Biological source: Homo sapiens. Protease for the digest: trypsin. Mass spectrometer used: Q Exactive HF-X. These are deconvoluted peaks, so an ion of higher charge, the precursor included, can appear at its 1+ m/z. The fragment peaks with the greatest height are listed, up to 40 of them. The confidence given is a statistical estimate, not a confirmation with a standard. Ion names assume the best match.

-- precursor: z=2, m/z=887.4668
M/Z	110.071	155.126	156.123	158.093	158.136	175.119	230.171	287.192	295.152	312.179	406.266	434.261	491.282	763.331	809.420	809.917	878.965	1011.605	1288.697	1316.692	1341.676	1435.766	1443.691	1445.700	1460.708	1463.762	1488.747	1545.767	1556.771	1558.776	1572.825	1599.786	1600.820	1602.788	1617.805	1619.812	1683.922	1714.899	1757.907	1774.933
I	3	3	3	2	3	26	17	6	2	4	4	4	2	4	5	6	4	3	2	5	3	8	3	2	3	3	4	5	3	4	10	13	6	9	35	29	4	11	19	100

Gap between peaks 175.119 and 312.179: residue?
Here the gap is 137.060, a match for histidine (H) with its residue mass of 137.059.

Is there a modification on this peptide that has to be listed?
Yes - a TMT 6/10/11-plex tag on the N-terminus, a TMT 6/10/11-plex tag on K5 and carbamidomethylation on C8.

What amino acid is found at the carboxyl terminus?
Arginine, written R.

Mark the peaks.
175.119: y1
312.179: y2
763.331: y6
287.192: b1
434.261: b2
491.282: b3
1011.605: b5
158.093: y1-NH3
295.152: y2-NH3
406.266: a2
110.071: imm. H
230.171: whole tag

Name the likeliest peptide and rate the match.
(tmt)-GFGYK(tmt)GSC(cam)FHR [confident]

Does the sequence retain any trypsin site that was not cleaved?
missed=1; after K5.

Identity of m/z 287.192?
Ion b1 is the peak at m/z 287.192: the first residue (G), charge 1+.

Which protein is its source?
Peptidyl-prolyl cis-trans isomerase A (PPIA, P62937), residues 45 to 55.

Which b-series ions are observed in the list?
b1, b2, b3 and b5.